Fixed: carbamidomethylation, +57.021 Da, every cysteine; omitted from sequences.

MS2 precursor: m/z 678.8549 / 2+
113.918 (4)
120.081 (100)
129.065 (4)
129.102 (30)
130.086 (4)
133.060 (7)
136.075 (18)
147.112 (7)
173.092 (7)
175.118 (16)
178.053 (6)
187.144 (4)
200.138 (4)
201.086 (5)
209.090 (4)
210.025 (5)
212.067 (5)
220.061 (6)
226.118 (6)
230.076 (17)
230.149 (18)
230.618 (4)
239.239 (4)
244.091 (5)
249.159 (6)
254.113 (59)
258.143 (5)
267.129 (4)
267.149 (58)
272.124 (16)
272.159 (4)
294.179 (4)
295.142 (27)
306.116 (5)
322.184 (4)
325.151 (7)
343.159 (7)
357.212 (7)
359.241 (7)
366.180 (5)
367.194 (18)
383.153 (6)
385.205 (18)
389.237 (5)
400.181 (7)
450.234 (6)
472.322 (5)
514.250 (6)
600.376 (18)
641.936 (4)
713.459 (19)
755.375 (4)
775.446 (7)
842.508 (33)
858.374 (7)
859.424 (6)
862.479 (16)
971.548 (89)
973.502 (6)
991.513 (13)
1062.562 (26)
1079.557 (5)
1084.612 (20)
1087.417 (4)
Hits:
1. FFAESTLTALEK (prob. 99%)
Mods: none; Calculated mass: 1355.6973 Da; Precursor mass error: -1.5 ppm; Explained intensity: 36%; Cleavages seen: 6 of 11; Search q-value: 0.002; Organism: Dictyostelium discoideum; Measured neutral mass: 1355.695 Da; Order not shown by the fragments: T6-A9, L10-E11
Annotation:
* 120.081 = imm F
* 129.102 = y1-H2O
* 130.086 = y1-NH3
* 147.112 = y1
* 258.143 = y2-H2O
* 267.149 = a2
* 295.142 = b2
* 366.180 = b3
* 389.237 = y3
* 775.446 = y7
* 862.479 = y8
* 973.502 = y9-H2O
* 991.513 = y9
* 1062.562 = y10

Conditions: Species listed for the study: Dictyostelium discoideum and Salmonella enterica subsp. enterica serovar Typhimurium str. 14028S. The protease used was trypsin. Which instrument and fragmentation? Q Exactive and HCD.